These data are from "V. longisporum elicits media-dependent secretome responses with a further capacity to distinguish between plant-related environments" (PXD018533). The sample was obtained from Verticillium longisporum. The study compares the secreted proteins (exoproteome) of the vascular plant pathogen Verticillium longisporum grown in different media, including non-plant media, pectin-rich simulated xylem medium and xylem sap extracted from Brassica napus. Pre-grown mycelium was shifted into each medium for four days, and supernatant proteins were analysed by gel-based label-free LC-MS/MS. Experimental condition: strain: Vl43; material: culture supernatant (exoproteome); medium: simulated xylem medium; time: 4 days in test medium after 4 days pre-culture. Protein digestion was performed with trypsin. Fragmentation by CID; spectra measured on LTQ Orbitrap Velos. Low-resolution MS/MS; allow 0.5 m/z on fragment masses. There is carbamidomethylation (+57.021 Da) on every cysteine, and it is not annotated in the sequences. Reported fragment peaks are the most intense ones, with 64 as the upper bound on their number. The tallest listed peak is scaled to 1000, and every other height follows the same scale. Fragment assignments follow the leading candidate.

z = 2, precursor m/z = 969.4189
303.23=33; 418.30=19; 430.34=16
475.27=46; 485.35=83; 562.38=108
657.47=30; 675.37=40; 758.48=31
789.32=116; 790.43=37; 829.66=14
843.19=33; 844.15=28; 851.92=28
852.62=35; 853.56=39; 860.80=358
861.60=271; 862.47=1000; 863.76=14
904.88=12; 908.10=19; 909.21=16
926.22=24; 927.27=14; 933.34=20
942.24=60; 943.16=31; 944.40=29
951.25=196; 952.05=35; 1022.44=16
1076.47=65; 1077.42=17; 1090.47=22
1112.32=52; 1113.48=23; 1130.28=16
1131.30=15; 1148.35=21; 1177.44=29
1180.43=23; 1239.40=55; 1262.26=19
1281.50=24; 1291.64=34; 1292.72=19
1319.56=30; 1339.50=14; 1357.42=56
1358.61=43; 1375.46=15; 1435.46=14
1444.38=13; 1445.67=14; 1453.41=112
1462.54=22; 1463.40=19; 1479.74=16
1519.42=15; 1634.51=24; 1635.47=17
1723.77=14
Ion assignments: no assignments
Top candidate: no confident match